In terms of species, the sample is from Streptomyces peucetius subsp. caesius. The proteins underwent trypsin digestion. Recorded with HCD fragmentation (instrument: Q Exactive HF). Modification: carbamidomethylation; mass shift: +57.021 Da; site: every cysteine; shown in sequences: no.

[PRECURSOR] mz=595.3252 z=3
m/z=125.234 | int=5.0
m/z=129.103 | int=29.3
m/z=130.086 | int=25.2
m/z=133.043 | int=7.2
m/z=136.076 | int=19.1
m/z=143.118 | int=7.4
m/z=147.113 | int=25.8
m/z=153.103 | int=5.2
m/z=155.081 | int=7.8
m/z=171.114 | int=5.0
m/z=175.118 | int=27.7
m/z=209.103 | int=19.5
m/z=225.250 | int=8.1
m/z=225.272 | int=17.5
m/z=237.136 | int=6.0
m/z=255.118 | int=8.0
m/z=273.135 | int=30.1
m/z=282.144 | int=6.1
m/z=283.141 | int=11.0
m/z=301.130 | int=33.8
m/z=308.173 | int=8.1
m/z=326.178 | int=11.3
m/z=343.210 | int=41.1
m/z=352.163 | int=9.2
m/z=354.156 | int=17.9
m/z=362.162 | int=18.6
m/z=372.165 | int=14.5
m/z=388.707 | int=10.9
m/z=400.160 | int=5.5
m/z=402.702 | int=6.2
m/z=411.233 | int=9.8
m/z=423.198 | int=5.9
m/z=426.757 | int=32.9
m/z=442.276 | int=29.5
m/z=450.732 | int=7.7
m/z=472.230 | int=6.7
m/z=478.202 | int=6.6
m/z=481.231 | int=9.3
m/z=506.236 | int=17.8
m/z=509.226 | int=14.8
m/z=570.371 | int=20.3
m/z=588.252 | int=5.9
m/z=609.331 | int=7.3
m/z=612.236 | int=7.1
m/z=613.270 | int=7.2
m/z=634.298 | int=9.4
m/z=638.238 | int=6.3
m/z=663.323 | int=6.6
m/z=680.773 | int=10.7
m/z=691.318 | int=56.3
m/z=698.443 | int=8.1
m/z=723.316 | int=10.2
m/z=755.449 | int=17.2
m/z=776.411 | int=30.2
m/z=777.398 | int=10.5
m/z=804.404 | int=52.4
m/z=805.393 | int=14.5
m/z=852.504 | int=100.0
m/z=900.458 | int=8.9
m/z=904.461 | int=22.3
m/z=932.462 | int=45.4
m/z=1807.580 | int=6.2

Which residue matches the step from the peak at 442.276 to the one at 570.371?
The separation is 128.095, consistent with lysine (K) at residue mass 128.095.

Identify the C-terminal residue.
R, arginine.

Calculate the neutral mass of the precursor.
With 1.00728 as the proton mass, (m/z − 1.00728) × 3 = 1782.954 Da.

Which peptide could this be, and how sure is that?
FRSDQGLQPGQKVPAR, probability 99%

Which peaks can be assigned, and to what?
y1 175.118
y3 343.210
y4 442.276
y5 570.371
y6 698.443
y7 755.449
y8 852.504
y8 2+ 426.757
b4 506.236
b5 634.298
b6 691.318
b7 804.404
b7 2+ 402.702
b8 932.462
y3-NH3 326.178
b12-NH3 2+ 663.323
a7 776.411
a8 904.461
internal GL-CO 143.118
internal PG 155.081
internal GL 171.114
internal QPG 283.141
internal PGQK 411.233

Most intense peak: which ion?
m/z: 852.504 | Ion: y8 | Description: the last 8 residues (PGQKVPAR), charge 1+